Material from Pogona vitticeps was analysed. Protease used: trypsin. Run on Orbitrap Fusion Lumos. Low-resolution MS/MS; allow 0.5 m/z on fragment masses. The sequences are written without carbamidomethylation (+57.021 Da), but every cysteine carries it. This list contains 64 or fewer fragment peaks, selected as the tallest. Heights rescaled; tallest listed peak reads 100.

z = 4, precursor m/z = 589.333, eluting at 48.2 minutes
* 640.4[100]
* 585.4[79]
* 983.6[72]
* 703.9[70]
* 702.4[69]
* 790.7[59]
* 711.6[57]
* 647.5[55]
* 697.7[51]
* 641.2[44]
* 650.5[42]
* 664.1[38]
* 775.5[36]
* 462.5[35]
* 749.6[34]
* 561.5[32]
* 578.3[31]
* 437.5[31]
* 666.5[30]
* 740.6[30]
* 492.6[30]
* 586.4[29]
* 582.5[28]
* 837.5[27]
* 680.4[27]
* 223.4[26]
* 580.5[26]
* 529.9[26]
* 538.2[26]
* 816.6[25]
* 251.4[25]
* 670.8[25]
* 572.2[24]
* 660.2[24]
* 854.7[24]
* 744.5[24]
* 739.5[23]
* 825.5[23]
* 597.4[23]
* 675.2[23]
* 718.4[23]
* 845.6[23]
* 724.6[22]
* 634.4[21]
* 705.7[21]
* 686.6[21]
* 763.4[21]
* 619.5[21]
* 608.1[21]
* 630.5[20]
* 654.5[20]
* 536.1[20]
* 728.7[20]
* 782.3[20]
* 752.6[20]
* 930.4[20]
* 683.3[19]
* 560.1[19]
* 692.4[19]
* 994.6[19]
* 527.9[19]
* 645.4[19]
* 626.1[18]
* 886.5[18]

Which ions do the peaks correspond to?
650.5 = y6 | 749.6 = y7 +V | 886.5 = y8 +H | 983.6 = y9 +P | 492.6 = y9(2+) | 697.7 = y13(2+) | 790.7 = y14(2+) +W | 854.7 = y15(2+) +K | 608.1 = y16(3+) +L | 664.1 = y18(3+) +AP | 702.4 = y19(3+) +D | 251.4 = b2 +HI | 437.5 = b4 +DA | 647.5 = b6 +PL | 775.5 = b7 +K | 686.6 = b12(2+) | 680.4 = b18(3+) | 703.9 = b19(3+) +A | 640.4 = y12(2+) or y17(3+)

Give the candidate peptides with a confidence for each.
HIDAPLKWNPAKPHVIGYAVK 99%

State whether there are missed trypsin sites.
1: after K7.